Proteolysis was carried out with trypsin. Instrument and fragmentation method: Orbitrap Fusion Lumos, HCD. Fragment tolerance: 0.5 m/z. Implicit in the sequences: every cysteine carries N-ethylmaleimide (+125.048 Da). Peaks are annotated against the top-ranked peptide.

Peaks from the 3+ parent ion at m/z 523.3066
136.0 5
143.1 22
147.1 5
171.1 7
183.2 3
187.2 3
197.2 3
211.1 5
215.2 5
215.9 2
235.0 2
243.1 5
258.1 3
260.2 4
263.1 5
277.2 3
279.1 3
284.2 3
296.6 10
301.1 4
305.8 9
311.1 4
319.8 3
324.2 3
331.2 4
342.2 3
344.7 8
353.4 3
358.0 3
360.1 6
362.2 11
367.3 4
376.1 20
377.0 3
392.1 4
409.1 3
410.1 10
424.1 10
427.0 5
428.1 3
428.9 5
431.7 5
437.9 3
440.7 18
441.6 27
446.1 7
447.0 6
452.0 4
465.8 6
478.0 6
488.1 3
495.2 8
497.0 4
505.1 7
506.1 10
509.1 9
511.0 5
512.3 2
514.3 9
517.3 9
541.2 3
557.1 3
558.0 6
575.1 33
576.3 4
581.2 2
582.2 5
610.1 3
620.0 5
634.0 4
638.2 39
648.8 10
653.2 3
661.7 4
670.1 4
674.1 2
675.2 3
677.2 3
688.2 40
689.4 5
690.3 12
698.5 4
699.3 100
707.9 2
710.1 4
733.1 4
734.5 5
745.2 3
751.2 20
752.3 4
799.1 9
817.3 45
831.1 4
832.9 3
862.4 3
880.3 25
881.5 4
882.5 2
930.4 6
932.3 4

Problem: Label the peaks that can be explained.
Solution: 376.1 -> b7++, 410.1 -> b4-H2O, 440.7 -> b8++, 446.1 -> y4, 517.3 -> precursor-H2O+++, 557.1 -> y5-H2O, 575.1 -> y5, 576.3 -> y5 M+1, 638.2 -> b6, 648.8 -> y11++, 688.2 -> y6, 689.4 -> y6 M+1, 690.3 -> y12-H2O++, 699.3 -> y12++, 751.2 -> b7, 752.3 -> b7 M+1, 817.3 -> y7, 880.3 -> b8, 881.5 -> b8 M+1, 930.4 -> y8

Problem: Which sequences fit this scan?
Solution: GLTRPILEIEDAIK
Certainty: firm, 99%